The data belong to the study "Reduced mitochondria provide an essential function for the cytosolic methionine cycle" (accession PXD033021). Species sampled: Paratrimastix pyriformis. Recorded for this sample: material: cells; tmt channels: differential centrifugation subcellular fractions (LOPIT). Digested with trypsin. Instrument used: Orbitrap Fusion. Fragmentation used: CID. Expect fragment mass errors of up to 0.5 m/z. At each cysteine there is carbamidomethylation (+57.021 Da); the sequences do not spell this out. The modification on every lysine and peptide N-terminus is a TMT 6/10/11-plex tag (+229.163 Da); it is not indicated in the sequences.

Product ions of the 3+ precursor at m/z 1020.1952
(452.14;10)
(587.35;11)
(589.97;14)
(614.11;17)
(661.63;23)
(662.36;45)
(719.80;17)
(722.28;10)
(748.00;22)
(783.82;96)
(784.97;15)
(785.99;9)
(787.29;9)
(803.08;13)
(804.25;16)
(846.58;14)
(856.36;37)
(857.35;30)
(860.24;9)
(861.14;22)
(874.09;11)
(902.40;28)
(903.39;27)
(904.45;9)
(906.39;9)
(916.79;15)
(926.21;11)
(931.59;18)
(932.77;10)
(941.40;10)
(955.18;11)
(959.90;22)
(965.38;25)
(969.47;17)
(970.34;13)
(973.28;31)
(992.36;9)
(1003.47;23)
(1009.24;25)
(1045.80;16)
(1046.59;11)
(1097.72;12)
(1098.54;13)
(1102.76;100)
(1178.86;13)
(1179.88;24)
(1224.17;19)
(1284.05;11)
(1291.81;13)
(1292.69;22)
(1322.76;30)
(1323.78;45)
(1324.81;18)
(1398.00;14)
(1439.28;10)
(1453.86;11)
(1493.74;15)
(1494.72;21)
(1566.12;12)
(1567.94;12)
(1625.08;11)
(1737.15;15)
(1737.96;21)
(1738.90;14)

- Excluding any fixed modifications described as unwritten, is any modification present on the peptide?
  The answer is no.

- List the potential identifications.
  LPFSEVIYCNIGNPQQLNQHPITF
Certainty: confident, 99%

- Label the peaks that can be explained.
  856.36 = y7; 1322.76 = y11; 902.40 = b6; 861.14 = y15(2+); 969.47 = y8; 614.11 = y5; 1045.80 = b16(2+); 804.25 = y14(2+); 1493.74 = y13; 970.34 = y8 iso1; 1291.81 = b20(2+); 1097.72 = y9; 587.35 = b3; 941.40 = y16(2+)

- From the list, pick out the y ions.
  y5, y7, y8, y9, y11, y13, y14, y15 and y16.